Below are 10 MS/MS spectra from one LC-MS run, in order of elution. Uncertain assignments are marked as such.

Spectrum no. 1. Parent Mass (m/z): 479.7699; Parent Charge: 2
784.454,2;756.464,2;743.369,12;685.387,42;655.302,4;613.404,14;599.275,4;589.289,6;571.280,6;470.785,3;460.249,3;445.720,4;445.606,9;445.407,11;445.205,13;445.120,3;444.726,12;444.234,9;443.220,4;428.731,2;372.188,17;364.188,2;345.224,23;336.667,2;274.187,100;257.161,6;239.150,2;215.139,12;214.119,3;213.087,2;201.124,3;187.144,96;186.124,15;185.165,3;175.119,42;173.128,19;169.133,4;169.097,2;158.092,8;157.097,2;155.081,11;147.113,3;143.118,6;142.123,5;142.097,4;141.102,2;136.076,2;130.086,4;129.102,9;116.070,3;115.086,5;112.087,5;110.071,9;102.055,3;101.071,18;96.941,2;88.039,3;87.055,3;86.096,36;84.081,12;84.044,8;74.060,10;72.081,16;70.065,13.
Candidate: not identified
Observed mass: 957.525 Da

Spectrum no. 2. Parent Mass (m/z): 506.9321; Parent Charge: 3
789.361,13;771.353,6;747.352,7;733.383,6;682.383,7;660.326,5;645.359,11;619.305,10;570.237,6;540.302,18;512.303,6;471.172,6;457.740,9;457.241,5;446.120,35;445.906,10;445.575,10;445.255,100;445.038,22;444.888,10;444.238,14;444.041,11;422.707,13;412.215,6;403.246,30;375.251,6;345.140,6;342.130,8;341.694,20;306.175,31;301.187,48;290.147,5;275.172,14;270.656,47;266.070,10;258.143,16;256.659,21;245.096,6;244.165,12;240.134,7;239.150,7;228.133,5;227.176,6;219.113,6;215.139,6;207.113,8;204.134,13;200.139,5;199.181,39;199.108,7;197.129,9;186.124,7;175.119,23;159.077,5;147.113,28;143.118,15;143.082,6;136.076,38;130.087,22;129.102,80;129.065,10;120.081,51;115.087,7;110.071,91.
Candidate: RVFHAAFATQDQK
Certainty: 99%
Monoisotopic mass: 1517.7739 Da
Explained intensity: 43%
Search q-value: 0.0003
Observed mass: 1517.774 Da
Marked peaks:
* 110.071 = immonium H
* 129.102 = y1-18
* 120.081 = b2-17^2
* 270.656 = b4^2
* 306.175 = b5^2
* 403.246 = b3
* 147.113 = y1
* 130.087 = y1-17
* 341.694 = b6^2
* 540.302 = b4
* 258.143 = y2-17
* 275.172 = y2
* 619.305 = y5
* 682.383 = b6
* 239.150 = b2-17
* 375.251 = a3
* 345.140 = TQD internal

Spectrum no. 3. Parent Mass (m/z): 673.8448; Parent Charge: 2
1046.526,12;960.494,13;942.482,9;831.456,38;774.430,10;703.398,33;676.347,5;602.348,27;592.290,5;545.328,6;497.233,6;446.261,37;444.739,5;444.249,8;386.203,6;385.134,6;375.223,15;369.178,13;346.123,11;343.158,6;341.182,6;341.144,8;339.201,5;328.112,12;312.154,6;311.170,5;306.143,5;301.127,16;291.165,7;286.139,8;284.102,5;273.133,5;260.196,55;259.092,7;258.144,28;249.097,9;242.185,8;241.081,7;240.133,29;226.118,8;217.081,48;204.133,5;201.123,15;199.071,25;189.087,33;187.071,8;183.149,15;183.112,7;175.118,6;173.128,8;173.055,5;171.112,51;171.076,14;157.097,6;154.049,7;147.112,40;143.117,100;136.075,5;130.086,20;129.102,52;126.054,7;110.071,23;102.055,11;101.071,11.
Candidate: GLSEEGATGVADLK
Certainty: 99%
Monoisotopic mass: 1345.6725 Da
Explained intensity: 77%
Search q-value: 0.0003
Observed mass: 1345.675 Da
Marked peaks:
* 143.117 = a2
* 260.196 = y2
* 129.102 = y1-18
* 171.112 = b2
* 217.081 = SE internal
* 147.112 = y1
* 831.456 = y9
* 446.261 = y4
* 189.087 = SE-28 internal
* 703.398 = y7
* 240.133 = b3-18
* 258.144 = b3
* 602.348 = y6
* 199.071 = SE-18 internal
* 130.086 = y1-17
* 201.123 = LS internal
* 375.223 = y3
* 369.178 = b4-18
* 960.494 = y10
* 328.112 = SEE-18 internal
* 346.123 = SEE internal
* 102.055 = immonium E
* 774.430 = y8
* 942.482 = y10-18
* 173.128 = LS-28 internal
* 286.139 = VAD internal
* 187.071 = EG internal
* 242.185 = y2-18
* 241.081 = EE-18 internal
* 183.112 = LS-18 internal
* 259.092 = EE internal
* 157.097 = GV internal
* 343.158 = GVAD internal
* 545.328 = y5

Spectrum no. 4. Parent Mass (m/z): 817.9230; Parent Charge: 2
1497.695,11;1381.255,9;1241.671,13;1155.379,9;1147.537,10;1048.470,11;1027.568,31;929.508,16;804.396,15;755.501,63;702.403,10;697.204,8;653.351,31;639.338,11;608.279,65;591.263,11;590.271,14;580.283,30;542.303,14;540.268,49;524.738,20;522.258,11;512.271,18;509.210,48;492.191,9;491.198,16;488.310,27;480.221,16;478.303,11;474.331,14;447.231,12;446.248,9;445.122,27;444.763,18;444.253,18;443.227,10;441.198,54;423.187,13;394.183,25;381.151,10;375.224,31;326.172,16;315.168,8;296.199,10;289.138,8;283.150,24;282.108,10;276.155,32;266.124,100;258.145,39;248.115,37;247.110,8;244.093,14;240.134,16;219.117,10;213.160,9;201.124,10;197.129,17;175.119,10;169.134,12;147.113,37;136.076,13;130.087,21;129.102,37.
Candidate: AGHQDVPVEDVIVEK
Certainty: 99%
Monoisotopic mass: 1633.8312 Da
Explained intensity: 67%
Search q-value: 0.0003
Observed mass: 1633.831 Da
Marked peaks:
* 266.124 = b3
* 608.279 = b6
* 441.198 = PVED internal
* 540.268 = PVEDV internal
* 509.210 = b5
* 258.145 = y2-18
* 248.115 = b3-18
* 147.113 = y1
* 129.102 = y1-18
* 276.155 = y2
* 375.224 = y3
* 653.351 = PVEDVI internal
* 1027.568 = y9
* 580.283 = a6
* 488.310 = y4
* 394.183 = b4
* 130.087 = y1-17
* 524.738 = b10^2
* 197.129 = VP internal
* 480.221 = HQDV internal
* 326.172 = PVE internal
* 491.198 = b5-18
* 804.396 = b8
* 590.271 = b6-18
* 244.093 = QD internal
* 1241.671 = y11
* 169.134 = VP-28 internal
* 1048.470 = b10
* 1147.537 = b11
* 702.403 = y6
* 381.151 = HQD internal
* 296.199 = VPV internal
* 213.160 = VI internal

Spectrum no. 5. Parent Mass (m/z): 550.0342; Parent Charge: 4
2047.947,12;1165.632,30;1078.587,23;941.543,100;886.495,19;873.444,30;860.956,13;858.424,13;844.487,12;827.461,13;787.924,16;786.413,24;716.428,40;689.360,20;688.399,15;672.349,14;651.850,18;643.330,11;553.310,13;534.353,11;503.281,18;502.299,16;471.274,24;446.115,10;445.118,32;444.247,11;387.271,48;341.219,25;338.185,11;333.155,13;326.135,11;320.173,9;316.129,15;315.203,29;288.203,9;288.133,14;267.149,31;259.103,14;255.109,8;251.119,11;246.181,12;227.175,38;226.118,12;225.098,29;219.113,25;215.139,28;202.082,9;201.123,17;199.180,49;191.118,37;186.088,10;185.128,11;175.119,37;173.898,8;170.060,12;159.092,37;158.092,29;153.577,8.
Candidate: GSNAFFASIHSHPQTLDVLR
Certainty: 99%
Monoisotopic mass: 2196.1076 Da
Explained intensity: 39%
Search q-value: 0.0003
Observed mass: 2196.108 Da
Marked peaks:
* 941.543 = y8
* 387.271 = y3
* 716.428 = y6
* 175.119 = y1
* 1165.632 = y10
* 158.092 = y1-17
* 471.274 = y8^2
* 1078.587 = y9
* 651.850 = y11^2
* 502.299 = y4
* 259.103 = b3
* 860.956 = y15^2
* 827.461 = y7-17
* 333.155 = NAF internal
* 844.487 = y7
* 643.330 = y11-17^2
* 338.185 = SIH internal
* 288.203 = y2
* 320.173 = SIH-18 internal

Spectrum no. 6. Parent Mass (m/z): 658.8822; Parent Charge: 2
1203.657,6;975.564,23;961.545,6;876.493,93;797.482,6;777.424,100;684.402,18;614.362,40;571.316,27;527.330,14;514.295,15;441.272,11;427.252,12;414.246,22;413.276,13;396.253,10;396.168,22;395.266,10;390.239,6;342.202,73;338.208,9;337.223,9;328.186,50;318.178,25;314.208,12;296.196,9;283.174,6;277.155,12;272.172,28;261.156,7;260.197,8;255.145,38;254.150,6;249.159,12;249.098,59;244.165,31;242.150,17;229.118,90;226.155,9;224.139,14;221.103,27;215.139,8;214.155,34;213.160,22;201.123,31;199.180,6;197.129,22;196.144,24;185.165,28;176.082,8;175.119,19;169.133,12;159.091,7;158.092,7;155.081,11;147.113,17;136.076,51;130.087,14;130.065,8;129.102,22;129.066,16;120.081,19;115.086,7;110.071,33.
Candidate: IDLVVYSLAAPR
Certainty: 99%
Monoisotopic mass: 1315.7500 Da
Explained intensity: 54%
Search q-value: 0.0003
Observed mass: 1315.750 Da
Marked peaks:
* 777.424 = y7
* 876.493 = y8
* 229.118 = b2
* 342.202 = b3
* 136.076 = immonium Y
* 328.186 = DLV internal
* 614.362 = y6
* 255.145 = y2-17
* 201.123 = a2
* 185.165 = LV-28 internal
* 272.172 = y2
* 975.564 = y9
* 213.160 = LV internal
* 414.246 = y4
* 175.119 = y1
* 527.330 = y5
* 413.276 = a4
* 314.208 = a3
* 427.252 = DLVV internal
* 441.272 = b4
* 158.092 = y1-17
Probable co-eluting peptide: QILYLLGPVGGGK, charge 2, m/z 657.89; its peaks: y1 147.113, b2 242.150, y3 261.156, y4 318.178, y6 514.295, y7 571.316, y8 684.402

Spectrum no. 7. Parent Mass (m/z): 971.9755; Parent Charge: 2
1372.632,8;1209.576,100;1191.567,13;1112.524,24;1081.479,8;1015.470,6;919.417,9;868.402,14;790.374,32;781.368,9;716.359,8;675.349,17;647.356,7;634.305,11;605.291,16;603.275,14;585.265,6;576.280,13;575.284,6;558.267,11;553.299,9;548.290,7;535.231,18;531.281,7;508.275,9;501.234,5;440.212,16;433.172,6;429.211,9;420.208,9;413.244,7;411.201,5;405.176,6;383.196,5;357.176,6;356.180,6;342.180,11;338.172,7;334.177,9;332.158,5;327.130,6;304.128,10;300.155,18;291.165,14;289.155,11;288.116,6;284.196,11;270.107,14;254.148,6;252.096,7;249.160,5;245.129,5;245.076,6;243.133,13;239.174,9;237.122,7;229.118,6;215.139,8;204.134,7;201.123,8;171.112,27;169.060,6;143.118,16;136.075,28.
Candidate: IGLEGTYPPFSFVDESGK
Certainty: 99%
Monoisotopic mass: 1941.9360 Da
Explained intensity: 65%
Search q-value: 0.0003
Observed mass: 1941.936 Da
Marked peaks:
* 1209.576 = y11
* 136.075 = immonium Y
* 171.112 = b2
* 1112.524 = y10
* 300.155 = GLE internal
* 535.231 = y5
* 675.349 = PPFSFV internal
* 143.118 = a2
* 605.291 = y11^2
* 868.402 = y8
* 291.165 = y3
* 270.107 = EGT-18 internal
* 576.280 = PPFSF internal
* 1191.567 = y11-18
* 243.133 = LE internal
* 634.305 = y6
* 342.180 = PPF internal
* 284.196 = b3
* 781.368 = y7
* 553.299 = b6-18
* 429.211 = PPFS internal
* 334.177 = SFV internal
* 420.208 = y4
* 716.359 = b7-18
* 215.139 = LE-28 internal
* 1372.632 = y12
* 204.134 = y2
* 1015.470 = y9
* 357.176 = GLEG internal
* 288.116 = EGT internal
* 245.076 = DE internal
* 332.158 = PFS internal
* 245.129 = PF internal

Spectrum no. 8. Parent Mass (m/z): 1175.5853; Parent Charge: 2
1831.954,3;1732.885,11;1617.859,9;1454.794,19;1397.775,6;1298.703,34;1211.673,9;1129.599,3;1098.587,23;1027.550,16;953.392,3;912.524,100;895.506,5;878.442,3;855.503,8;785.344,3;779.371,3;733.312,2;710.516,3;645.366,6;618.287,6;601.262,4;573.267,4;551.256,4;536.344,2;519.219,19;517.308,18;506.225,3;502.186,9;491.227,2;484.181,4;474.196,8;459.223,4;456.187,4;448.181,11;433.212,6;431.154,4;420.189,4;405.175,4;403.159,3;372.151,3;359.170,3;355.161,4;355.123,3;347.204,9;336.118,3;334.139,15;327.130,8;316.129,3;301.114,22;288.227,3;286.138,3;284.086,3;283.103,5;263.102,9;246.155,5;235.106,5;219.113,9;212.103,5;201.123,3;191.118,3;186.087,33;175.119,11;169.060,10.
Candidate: NADFAVDYGVSLADGPLQGLTAR
Certainty: 99%
Monoisotopic mass: 2349.1601 Da
Explained intensity: 83%
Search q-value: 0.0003
Observed mass: 2349.156 Da
Marked peaks:
* 912.524 = y9
* 1298.703 = y13
* 186.087 = b2
* 1098.587 = y11
* 301.114 = b3
* 1454.794 = y15
* 519.219 = b5
* 517.308 = y5
* 1027.550 = y10
* 334.139 = ADF internal
* 1732.885 = y17
* 175.119 = y1
* 448.181 = b4
* 169.060 = b2-17
* 347.204 = y3
* 1211.673 = y12
* 263.102 = DF internal
* 1617.859 = y16
* 219.113 = FA internal
* 855.503 = y8
* 1397.775 = y14
* 618.287 = b6
* 645.366 = y6
* 246.155 = y2
* 283.103 = b3-18
* 235.106 = DF-28 internal
* 895.506 = y9-17
* 431.154 = b4-17
* 405.175 = ADFA internal
* 601.262 = b6-17
* 420.189 = a4
* 286.138 = AVD internal
* 201.123 = SL internal
* 1831.954 = y18
* 284.086 = b3-17
* 191.118 = FA-28 internal
* 336.118 = DYG internal
* 953.392 = b9
* 733.312 = b7
* 491.227 = a5

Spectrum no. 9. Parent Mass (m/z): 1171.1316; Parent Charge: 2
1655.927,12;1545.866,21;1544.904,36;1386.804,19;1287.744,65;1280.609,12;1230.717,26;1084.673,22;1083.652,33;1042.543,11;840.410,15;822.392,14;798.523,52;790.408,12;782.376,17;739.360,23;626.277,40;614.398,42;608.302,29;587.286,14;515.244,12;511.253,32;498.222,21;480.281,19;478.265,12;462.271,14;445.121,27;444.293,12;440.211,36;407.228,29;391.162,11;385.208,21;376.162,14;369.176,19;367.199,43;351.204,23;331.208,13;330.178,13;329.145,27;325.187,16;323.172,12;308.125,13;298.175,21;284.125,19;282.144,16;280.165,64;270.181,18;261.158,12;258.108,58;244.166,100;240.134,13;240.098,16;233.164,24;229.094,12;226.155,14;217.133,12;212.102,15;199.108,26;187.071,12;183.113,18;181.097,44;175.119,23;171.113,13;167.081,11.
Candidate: FISGYTQGTVGFGLDAIGLLGVR
Certainty: 99%
Monoisotopic mass: 2340.2478 Da
Explained intensity: 25%
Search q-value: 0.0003
Observed mass: 2340.249 Da
Marked peaks:
* 1287.744 = y13
* 798.523 = y8
* 614.398 = y6
* 1083.652 = y11
* 1230.717 = y12
* 233.164 = a2
* 175.119 = y1
* 1386.804 = y14
* 270.181 = LGV internal
* 330.178 = b3-18
* 331.208 = y3
* 308.125 = SGY internal
* 444.293 = y4
* 1655.927 = y17-17
* 261.158 = b2

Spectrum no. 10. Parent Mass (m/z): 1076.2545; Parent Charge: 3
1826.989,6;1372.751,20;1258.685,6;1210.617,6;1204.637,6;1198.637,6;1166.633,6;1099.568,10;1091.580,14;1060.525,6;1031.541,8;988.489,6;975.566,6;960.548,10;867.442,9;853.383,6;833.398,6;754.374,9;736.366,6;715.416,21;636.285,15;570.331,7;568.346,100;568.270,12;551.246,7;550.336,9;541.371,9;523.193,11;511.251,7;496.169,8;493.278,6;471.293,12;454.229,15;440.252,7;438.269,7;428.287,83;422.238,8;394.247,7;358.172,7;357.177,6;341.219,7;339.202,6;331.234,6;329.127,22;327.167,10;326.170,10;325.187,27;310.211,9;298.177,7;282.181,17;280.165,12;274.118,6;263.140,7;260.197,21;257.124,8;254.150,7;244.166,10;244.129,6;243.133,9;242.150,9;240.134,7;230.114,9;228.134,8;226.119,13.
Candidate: AGDPNLSVILETLTALGTQQIMGQAYLPAIK
Certainty: 90%
Monoisotopic mass: 3225.7319 Da
Explained intensity: 34%
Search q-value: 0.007
Observed mass: 3225.742 Da
Marked peaks:
* 428.287 = y4
* 325.187 = PNL internal
* 260.197 = y2
* 282.181 = LPA internal
* 1091.580 = y10
* 568.270 = b6
* 960.548 = y9
* 242.150 = ALG internal
* 541.371 = y5
* 754.374 = b8
* 867.442 = b9
* 257.124 = GQA internal
* 551.246 = b6-17
* 358.172 = TQQ internal
* 331.234 = y3
* 736.366 = b8-18
* 1210.617 = b12

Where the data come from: Digestion protease: trypsin. Fragment spectra were generated by HCD and measured on Q Exactive.